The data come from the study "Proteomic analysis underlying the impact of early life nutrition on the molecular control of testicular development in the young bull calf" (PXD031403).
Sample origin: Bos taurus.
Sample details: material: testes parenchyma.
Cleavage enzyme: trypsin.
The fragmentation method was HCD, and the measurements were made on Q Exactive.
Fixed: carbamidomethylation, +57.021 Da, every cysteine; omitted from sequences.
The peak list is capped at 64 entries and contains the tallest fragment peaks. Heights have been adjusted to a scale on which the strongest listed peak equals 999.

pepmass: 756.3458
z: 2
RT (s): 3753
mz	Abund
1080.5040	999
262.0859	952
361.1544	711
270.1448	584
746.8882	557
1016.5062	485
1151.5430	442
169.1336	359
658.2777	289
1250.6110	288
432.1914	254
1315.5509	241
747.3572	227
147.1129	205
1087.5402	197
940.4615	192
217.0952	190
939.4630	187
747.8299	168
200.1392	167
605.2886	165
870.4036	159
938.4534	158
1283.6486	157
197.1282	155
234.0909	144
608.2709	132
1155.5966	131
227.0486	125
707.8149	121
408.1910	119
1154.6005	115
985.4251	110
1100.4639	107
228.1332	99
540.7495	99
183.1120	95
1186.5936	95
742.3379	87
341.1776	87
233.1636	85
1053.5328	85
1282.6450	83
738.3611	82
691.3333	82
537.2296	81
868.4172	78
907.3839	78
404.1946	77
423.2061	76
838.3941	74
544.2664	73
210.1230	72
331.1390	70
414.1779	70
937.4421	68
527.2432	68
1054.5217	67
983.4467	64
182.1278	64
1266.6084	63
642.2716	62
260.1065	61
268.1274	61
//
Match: TCVAPDIFAENM(ox)K (0.99)
Mass error: -1.7 ppm; Share of listed intensity explained: 46%; From protein: Hydroxymethylglutaryl-CoA synthase (HMGCS1, F6RJG0); Protein positions: 467-479; Precursor neutral mass: 1510.677 Da; Residues whose order the peaks leave open: T1-C2, I7-F8, N11-M12
Annotated peaks: y1 at 147.1129 | y3 at 408.1910 | y4 at 537.2296 | y5 at 608.2709 | y7 at 868.4172 | y8 at 983.4467 | y9 at 1080.5040 | y10 at 1151.5430 | y11 at 1250.6110 | b2 at 262.0859 | b3 at 361.1544 | b4 at 432.1914 | y9-CH4SO at 1016.5062 | y10-CH4SO at 1087.5402 | b4-H2O at 414.1779 | a2 at 234.0909 | a4 at 404.1946 | precursor-NH3(2+) at 747.8299 | internal CV at 260.1065